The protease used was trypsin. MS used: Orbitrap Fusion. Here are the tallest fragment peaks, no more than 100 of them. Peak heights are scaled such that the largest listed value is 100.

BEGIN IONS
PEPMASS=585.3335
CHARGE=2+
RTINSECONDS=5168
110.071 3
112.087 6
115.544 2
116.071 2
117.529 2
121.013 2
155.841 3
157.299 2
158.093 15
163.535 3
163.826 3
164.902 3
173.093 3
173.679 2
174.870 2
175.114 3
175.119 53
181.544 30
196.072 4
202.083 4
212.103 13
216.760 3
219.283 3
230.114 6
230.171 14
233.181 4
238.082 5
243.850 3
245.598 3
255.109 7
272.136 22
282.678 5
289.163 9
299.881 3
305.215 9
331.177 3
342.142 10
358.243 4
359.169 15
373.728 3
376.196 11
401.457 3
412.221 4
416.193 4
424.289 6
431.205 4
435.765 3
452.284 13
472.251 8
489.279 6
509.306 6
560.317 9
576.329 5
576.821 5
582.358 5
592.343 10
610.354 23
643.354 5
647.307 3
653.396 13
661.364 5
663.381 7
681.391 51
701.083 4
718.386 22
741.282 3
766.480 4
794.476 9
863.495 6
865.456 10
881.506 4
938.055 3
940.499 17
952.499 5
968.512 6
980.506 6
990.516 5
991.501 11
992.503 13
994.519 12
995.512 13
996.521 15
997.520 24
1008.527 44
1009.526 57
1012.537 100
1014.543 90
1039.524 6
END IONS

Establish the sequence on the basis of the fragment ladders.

In neutral form, the 2+ precursor at m/z 585.3335 has a mass of 1168.652 Da.

y ions: C-terminus first, starting mass water plus a proton (19.018):
y1 175.119: +156.101 = R
y2 289.163: +114.044 = N
y3 376.196: +87.033 = S
y4 489.279: +113.083 = L/I
y5 560.317: +71.038 = A
y6 661.364: +101.047 = T
y7 718.386: +57.022 = G
End of the y ladder to MH+: 451.27 = F with the terminal +304.21

b ions, from the N-terminus, starting at a proton (1.007):
b1 452.284: +451.277 = F with the terminal +304.21
b2 509.306: +57.022 = G
b3 610.354: +101.048 = T
b4 681.391: +71.037 = A
b5 794.476: +113.085 = L/I
b6 881.506: +87.030 = S
End of the b ladder to MH+ - H2O: 270.14 = a gap (could be N + R, in either order)

For the matched peptide, (+304.21)-FGTALSNR, the calculated mass is 1168.653 Da. Caveat: nothing in these steps tells L from I.

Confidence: very strong, 99%
Fragment ions:
175.119  y(1)
681.391  b(4)
610.354  b(3)
272.136  y(2)-NH3
718.386  y(7)
158.093  y(1)-NH3
359.169  y(3)-NH3
212.103  int(GTA-H2O)
452.284  b(1)
653.396  a(4)
376.196  y(3)
592.343  b(3)-H2O
794.476  b(5)
305.215  cleaved tag
289.163  y(2)
560.317  y(5)
472.251  y(4)-NH3
663.381  b(4)-H2O
509.306  b(2)
424.289  a(1)
489.279  y(4)
112.087  Imm-R-NH3
230.114  int(GTA)
863.495  b(6)-H2O
661.364  y(6)
576.821  precursor-NH3²⁺
643.354  y(6)-H2O
576.329  precursor-H2O²⁺
582.358  a(3)
881.506  b(6)
766.480  a(5)